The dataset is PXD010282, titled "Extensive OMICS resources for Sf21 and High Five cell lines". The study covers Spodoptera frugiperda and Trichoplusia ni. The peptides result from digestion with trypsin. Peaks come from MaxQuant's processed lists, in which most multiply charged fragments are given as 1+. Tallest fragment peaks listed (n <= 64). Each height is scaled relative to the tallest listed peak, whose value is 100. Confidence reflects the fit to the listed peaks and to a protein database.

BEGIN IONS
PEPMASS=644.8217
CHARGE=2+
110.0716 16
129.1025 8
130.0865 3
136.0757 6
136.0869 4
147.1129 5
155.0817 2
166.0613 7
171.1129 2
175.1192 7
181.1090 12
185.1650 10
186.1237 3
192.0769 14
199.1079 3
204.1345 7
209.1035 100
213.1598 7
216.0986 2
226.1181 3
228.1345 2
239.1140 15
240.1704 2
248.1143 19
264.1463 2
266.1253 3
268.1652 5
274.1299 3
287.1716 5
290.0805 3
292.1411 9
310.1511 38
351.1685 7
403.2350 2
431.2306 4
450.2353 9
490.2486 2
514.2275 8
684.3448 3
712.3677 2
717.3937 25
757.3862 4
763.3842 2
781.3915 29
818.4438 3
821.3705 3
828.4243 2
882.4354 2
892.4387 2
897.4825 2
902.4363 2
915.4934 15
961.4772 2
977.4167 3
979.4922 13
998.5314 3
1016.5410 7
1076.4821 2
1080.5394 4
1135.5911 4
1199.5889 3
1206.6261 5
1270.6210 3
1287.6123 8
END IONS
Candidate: AHTPTPGIYM(ox)GK
P(correct): 99%
PTMs: oxidation on M10 | Molecular formula: C57H89N15O17S | Explained intensity: 72% | Bond coverage: 8 of 11 | Observed mass: 1287.629 Da
Fragment assignments:
| m/z | ion |
|---|---|
| 147.1129 | y(1) |
| 204.1345 | y(2) |
| 351.1685 | y(3) |
| 684.3448 | y(6) |
| 781.3915 | y(7) |
| 882.4354 | y(8) |
| 979.4922 | y(9) |
| 490.2486 | y(9) 2+ |
| 1080.5394 | y(10) |
| 209.1035 | b(2) |
| 310.1511 | b(3) |
| 129.1025 | y(1)-H2O |
| 130.0865 | y(1)-NH3 |
| 186.1237 | y(2)-H2O |
| 287.1716 | y(3)-CH4SO |
| 450.2353 | y(4)-CH4SO |
| 717.3937 | y(7)-CH4SO |
| 818.4438 | y(8)-CH4SO |
| 915.4934 | y(9)-CH4SO |
| 961.4772 | y(9)-H2O |
| 1016.5410 | y(10)-CH4SO |
| 1199.5889 | y(11)-H2O |
| 292.1411 | b(3)-H2O |
| 181.1090 | a(2) |
| 155.0817 | int(PG) |
| 171.1129 | int(GI) |
| 199.1079 | int(TP) |
| 239.1140 | int(HT) |
| 268.1652 | int(PGI) |
| 431.2306 | int(PGIY) |
| 110.0716 | imm. H |
| 136.0757 | imm. Y |